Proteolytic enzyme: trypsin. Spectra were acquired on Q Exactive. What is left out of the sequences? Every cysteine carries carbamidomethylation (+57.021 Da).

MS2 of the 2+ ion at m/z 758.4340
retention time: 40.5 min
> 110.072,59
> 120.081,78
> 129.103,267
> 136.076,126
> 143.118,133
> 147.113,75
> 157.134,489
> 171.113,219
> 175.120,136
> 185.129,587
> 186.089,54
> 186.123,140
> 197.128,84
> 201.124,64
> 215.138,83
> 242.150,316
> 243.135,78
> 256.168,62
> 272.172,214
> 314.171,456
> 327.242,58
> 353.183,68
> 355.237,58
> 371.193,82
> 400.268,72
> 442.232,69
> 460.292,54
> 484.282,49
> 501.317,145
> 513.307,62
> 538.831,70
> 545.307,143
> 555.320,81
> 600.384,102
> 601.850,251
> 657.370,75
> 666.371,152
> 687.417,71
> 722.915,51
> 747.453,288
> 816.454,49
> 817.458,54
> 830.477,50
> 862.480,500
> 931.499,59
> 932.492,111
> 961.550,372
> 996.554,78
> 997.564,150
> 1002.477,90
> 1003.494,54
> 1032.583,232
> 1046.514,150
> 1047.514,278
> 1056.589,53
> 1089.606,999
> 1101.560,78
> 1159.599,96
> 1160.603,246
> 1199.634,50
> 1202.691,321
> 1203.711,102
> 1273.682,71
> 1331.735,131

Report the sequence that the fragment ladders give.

The precursor has m/z 758.4340 and charge 2+, which gives a neutral mass of 1514.853 Da.

Stepping through the y ions from the C-terminus, beginning from water plus a proton (19.018):
y1 175.120: +156.102 = R
y2 272.172: +97.052 = P
y3 400.268: +128.096 = K
y4 501.317: +101.049 = T
y5 600.384: +99.067 = V
y6 747.453: +147.069 = F
y7 862.480: +115.027 = D
y8 961.550: +99.070 = V
y9 1032.583: +71.033 = A
y10 1089.606: +57.023 = G
y11 1202.691: +113.085 = L/I
y12 1331.735: +129.044 = E
MH+ - last y ion: 184.13 = a gap that could be A + L/I

b series, read from the N-terminus, beginning at a proton (1.007):
b2 185.129: +184.122 = a gap that could be A + L/I
b3 314.171: +129.042 = E
b5 484.282: +170.111 = a gap that could be A + V, or G + L/I
b6 555.320: +71.038 = A

That gives {184.122}ELGAVDFVTKPR; these steps do not settle the rest. L is written for L/I.

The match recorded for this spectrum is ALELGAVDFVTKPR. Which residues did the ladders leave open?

AL weighs 184.121, for the gap of 184.122.
The whole peptide comes to 1514.846 Da, against 1514.853 measured.

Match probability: 0.99
Labelled peaks: 1089.606 y10; 185.129 b2; 862.480 y7; 157.134 a2; 314.171 b3; 961.550 y8; 1202.691 y11; 242.150 int(LGA); 747.453 y6; 601.850 y11^2; 1032.583 y9; 171.113 int(LG); 272.172 y2; 666.371 y12^2; 501.317 y4; 545.307 y10^2; 175.120 y1; 143.118 int(LG-28); 1331.735 y12; 600.384 y5; 215.138 int(LE-28); 371.193 int(ELGA); 555.320 b6; 120.081 Imm-F; 243.135 int(LE); 657.370 y12-18^2; 400.268 y3; 201.124 int(VT); 722.915 y13^2; 484.282 b5